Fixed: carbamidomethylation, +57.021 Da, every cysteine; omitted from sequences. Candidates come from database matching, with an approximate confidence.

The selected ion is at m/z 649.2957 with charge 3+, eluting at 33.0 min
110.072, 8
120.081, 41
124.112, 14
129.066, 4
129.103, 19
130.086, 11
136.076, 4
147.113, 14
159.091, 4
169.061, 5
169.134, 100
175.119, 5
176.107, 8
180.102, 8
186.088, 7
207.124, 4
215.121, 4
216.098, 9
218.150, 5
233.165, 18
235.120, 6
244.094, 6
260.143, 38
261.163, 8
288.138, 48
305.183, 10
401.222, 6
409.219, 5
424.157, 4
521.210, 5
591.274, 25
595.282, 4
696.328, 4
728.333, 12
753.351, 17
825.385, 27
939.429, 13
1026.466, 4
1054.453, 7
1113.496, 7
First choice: [Carbamyl]-IMLFTNEDNPHGNDSAK
Confidence: 0.99
Modified residues: carbamylation on the N-terminus
Elemental formula: C81H124N24O30S
Mass error: +0.9 ppm
Cleavages seen: 10 of 16
Matched peaks: 110.07: H immonium; 120.08: F immonium; 129.10: a1; 130.09: y1-NH3; 147.11: y1; 207.12: internal PH-CO; 216.10: internal TN; 218.15: y2; 233.17: internal LF-CO; 235.12: internal PH; 244.09: internal NE; 260.14: a2; 261.16: internal LF; 288.14: b2; 305.18: y3; 401.22: b3; 424.16: internal HGND; 521.21: internal PHGND; 591.27: y6; 728.33: y7; 825.39: y8; 939.43: y9; 1054.45: y10

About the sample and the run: Taxonomy: Homo sapiens. The proteins underwent trypsin digestion. The data were collected using HCD fragmentation.